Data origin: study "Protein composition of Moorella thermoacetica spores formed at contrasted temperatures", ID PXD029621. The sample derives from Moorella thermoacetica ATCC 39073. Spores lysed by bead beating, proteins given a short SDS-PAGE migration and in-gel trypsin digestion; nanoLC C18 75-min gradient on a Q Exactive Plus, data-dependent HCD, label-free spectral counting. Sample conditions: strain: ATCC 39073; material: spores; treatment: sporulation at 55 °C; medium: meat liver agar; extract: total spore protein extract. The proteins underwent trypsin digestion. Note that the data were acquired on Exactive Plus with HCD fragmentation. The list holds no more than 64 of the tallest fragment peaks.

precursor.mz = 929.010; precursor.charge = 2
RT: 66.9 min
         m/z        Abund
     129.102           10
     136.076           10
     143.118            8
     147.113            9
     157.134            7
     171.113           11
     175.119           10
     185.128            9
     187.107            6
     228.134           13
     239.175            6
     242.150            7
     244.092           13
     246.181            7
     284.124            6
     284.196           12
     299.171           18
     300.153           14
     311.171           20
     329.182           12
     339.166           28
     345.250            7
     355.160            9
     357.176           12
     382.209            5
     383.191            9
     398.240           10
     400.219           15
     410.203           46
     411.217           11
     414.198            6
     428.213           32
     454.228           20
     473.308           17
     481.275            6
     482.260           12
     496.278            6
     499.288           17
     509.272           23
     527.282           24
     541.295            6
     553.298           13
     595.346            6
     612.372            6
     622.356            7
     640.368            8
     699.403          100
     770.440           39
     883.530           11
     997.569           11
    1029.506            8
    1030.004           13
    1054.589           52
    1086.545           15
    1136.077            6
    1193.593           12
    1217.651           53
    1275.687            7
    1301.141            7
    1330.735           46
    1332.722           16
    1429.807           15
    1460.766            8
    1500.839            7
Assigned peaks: {"699.40": "y7", "1217.65": "y12", "1054.59": "y11", "410.20": "b5-H2O", "1330.74": "y13", "770.44": "y8", "428.21": "b5", "339.17": "b4-H2O", "527.28": "b6", "509.27": "b6-H2O", "454.23": "int. PEGAV", "299.17": "int. NLA", "473.31": "y5", "499.29": "y10++", "1429.81": "y14", "400.22": "a5", "553.30": "int. PEGAVV", "244.09": "b3", "228.13": "int. NL", "329.18": "a4", "284.20": "int. LAV", "357.18": "b4", "883.53": "y9", "997.57": "y10", "171.11": "int. GL", "129.10": "y1-H2O", "136.08": "Y immonium", "355.16": "int. APEG", "185.13": "int. LA", "147.11": "y1", "143.12": "int. GL-CO", "640.37": "b7", "246.18": "y2", "157.13": "int. LA-CO", "622.36": "b7-H2O", "1500.84": "y15", "242.15": "int. GLA", "345.25": "y3", "612.37": "a7", "284.12": "int. PEG"}
Proposed peptide: EGGLAVLYGNLAPEGAVVK
ID confidence: 0.99
PTMs: none; Elemental formula: C84H137N21O26; Calculated monoisotopic mass: 1856.0044 Da; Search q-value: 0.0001; Precursor neutral mass: 1856.005 Da; Order not fixed by the main ion series: E1-G3, P13-E14, G15-A16